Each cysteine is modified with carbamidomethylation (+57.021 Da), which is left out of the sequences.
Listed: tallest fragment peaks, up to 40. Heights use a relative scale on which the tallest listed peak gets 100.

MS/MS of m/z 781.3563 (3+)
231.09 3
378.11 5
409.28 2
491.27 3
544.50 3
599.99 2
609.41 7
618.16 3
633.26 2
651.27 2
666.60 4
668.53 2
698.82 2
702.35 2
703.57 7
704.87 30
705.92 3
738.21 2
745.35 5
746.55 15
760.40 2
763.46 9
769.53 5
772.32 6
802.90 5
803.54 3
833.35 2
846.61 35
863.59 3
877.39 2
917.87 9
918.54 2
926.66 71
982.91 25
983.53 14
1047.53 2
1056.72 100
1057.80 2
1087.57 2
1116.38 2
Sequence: TEFLCSLCDEPLVEDDSGKK
Match confidence: high, 90%
PTMs: only the fixed ones; Chemical formula: C98H156N24O38S2; Matched intensity: 80%; Backbone bonds with an ion: 9 of 19; Organism: Saccharomyces cerevisiae
What each peak is:
231.09 3 b2
378.11 5 b3
409.28 2 ?
491.27 3 b4
544.50 3 y10^2+
599.99 2 ?
609.41 7 ?
618.16 3 y16^3+
633.26 2 b5-H2O
651.27 2 b5
666.60 4 y12^2+
668.53 2 ?
698.82 2 ?
702.35 2 ?
703.57 7 ?
704.87 30 y18^3+
705.92 3 ?
738.21 2 b6
745.35 5 ?
746.55 15 y13^2+
760.40 2 ?
763.46 9 ?
769.53 5 ?
772.32 6 ?
802.90 5 y14^2+
803.54 3 ?
833.35 2 ?
846.61 35 y15^2+
863.59 3 ?
877.39 2 y8
917.87 9 y16-NH3^2+ or y16-H2O^2+
918.54 2 ?
926.66 71 y16^2+
982.91 25 y17^2+
983.53 14 ?
1047.53 2 ?
1056.72 100 y18^2+
1057.80 2 ?
1087.57 2 y10
1116.38 2 ?

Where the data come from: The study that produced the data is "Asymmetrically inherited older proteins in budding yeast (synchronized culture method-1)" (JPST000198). The sample was sourced from Saccharomyces cerevisiae. Sample conditions: material: daughter cells; treatment: alpha-factor synchronization; time: one cell cycle after G1 release; fraction: fraction 2. Digestion was done with trypsin. Which instrument? LTQ Orbitrap. Fragment masses are of low resolution, good to about 0.5 m/z.